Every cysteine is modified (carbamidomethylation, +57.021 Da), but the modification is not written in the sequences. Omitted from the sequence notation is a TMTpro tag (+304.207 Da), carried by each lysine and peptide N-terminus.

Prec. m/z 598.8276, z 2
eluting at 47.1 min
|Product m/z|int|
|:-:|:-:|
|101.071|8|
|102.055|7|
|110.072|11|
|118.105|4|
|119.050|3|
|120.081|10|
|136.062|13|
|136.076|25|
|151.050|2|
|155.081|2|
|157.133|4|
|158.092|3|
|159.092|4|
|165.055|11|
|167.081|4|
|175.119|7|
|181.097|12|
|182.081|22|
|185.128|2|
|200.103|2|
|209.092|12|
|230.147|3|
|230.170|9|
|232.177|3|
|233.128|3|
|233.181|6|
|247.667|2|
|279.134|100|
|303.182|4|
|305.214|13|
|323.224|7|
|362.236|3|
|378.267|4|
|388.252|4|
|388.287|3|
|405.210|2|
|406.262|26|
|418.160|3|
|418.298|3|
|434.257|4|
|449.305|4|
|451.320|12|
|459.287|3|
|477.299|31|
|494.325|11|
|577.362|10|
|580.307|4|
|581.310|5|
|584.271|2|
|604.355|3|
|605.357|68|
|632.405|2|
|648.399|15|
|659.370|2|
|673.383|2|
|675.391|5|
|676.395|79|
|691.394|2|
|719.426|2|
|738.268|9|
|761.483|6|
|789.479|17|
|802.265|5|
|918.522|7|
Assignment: TAQAIEPY
P(correct): 0.99
Other contenders: nothing close
Modifications: only the fixed ones
Matched intensity: 68%
Backbone bonds with an ion: 7 of 7
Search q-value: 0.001
From protein: Sister chromatid cohesion protein PDS5 homolog B (PDS5B, Q9NTI5)
Taxon: Homo sapiens
Observed mass: 1195.641 Da
Order not shown by the fragments: none
Peak assignments: 101.07 = Q immonium, 102.06 = E immonium, 136.08 = Y immonium, 157.13 = internal AI-CO, 182.08 = y1, 185.13 = internal AI, 200.10 = internal AQ, 279.13 = y2, 305.21 = intact tag, 378.27 = a1, 406.26 = b1, 449.31 = a2, 459.29 = b2-H2O, 477.30 = b2, 577.36 = a3, 605.36 = b3, 648.40 = a4, 659.37 = b4-NH3, 676.40 = b4, 761.48 = a5, 789.48 = b5, 918.52 = b6

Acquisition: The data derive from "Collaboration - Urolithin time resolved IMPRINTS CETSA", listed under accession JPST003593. Derived from Homo sapiens. Time-resolved IMPRINTS-CETSA was used to profile changes in protein thermal stability and abundance in HEK293 cells treated with urolithin. Cells from three biological replicates treated with DMSO or urolithin for 30 min, 2 h, 6 h and 12 h were heated and multiplexed with TMT16 labels, and each multiplex was fractionated before LC-MS. HEK293 cells treated, heat-challenged (IMPRINTS-CETSA), soluble proteins digested, TMT16-labelled, pooled and fractionated offline; fractions analysed by LC-MS/MS on a Q Exactive. Recorded for this sample: strain: HEK293; material: cells; fraction: 2. The sample was digested using trypsin. The measurements used Q Exactive as the mass spectrometer and HCD for fragmentation.